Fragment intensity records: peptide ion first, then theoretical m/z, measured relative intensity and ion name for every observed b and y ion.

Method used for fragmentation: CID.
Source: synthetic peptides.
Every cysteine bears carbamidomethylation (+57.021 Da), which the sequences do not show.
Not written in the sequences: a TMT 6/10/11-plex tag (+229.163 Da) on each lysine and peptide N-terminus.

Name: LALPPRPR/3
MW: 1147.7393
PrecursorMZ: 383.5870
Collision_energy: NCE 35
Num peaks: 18
175.1190 11 y(1)
214.6400 1 y(3)++
263.1664 7 y(4)++
272.1717 18 y(2)
311.6928 62 y(5)++
343.2543 9 b(1)
368.2348 14 y(6)++
403.7534 11 y(7)++
414.2914 68 b(2)
428.2728 16 y(3)
439.2947 17 b(6)++
487.8211 26 b(7)++
525.3256 29 y(4)
527.3754 100 b(3)
622.3784 24 y(5)
624.4282 1 b(4)
735.4624 1 y(6)
806.4995 2 y(7)

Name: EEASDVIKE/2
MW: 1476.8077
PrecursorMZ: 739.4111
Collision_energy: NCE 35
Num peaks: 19
359.2128 25 b(1)
416.7525 1 y(5)++
460.2685 11 y(6)++
488.2554 39 b(2)
495.7871 1 y(7)++
505.3183 35 y(2)
559.2925 17 b(3)
560.3084 8 y(8)++
618.4024 27 y(3)
646.3245 10 b(4)
665.8846 69 b(8)++
717.4708 100 y(4)
761.3515 96 b(5)
832.4977 15 y(5)
860.4199 31 b(6)
919.5298 21 y(6)
973.5040 33 b(7)
990.5669 36 y(7)
1119.6095 23 y(8)

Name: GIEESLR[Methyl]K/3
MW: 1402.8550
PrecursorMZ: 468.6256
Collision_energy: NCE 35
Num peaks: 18
188.6415 3 y(1)++
273.6999 1 y(2)++
287.1917 3 b(1)
330.2419 7 y(3)++
373.7579 100 y(4)++
376.2757 36 y(1)
400.2757 9 b(2)
438.2792 51 y(5)++
502.8005 5 y(6)++
514.8005 15 b(7)++
529.3184 45 b(3)
559.3425 5 y(7)++
658.3609 40 b(4)
659.4766 11 y(3)
745.3929 16 b(5)
746.5086 6 y(4)
858.4770 7 b(6)
875.5512 1 y(5)

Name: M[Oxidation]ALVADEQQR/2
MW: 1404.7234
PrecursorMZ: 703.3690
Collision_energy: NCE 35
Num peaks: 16
377.2056 6 b(1)
431.2361 18 y(3)
448.2427 4 b(2)
560.2787 100 y(4)
561.3268 21 b(3)
660.3952 12 b(4)
675.3057 4 y(5)
731.4323 6 b(5)
746.3428 14 y(6)
845.4112 13 y(7)
846.4592 62 b(6)
958.4952 8 y(8)
975.5018 13 b(7)
1029.5323 13 y(9)
1103.5604 3 b(8)
1231.6190 4 b(9)

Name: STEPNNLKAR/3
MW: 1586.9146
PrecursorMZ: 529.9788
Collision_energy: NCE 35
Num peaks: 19
175.1190 3 y(1)
317.2022 3 b(1)
358.7527 3 y(4)++
415.7741 5 y(5)++
418.2499 5 b(2)
472.7956 13 y(6)++
521.3220 100 y(7)++
547.2925 39 b(3)
585.8433 2 y(8)++
603.4139 2 y(3)
636.3671 7 y(9)++
644.3453 1 b(4)
671.8902 13 b(8)++
707.4088 21 b(9)++
716.4980 64 y(4)
758.3882 3 b(5)
830.5410 2 y(5)
872.4312 3 b(6)
1041.6366 1 y(7)

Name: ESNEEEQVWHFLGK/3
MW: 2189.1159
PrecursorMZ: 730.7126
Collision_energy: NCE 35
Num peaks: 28
359.2128 5 b(1)
376.2757 36 y(1)
415.7579 16 y(5)++
433.2972 50 y(2)
446.2448 2 b(2)
508.7976 14 y(6)++
546.3813 86 y(3)
558.3318 2 y(7)++
560.2878 5 b(3)
622.3611 14 y(8)++
686.8824 11 y(9)++
689.3303 27 b(4)
693.4497 100 y(4)
749.3440 59 b(10)++
751.4037 5 y(10)++
815.9250 2 y(11)++
818.3729 20 b(5)
822.8782 57 b(11)++
830.5086 48 y(5)
872.9464 2 y(12)++
879.4202 41 b(12)++
907.9310 18 b(13)++
916.4625 14 y(13)++
947.4155 18 b(6)
1016.5879 64 y(6)
1075.4741 23 b(7)
1174.5425 39 b(8)
1360.6218 30 b(9)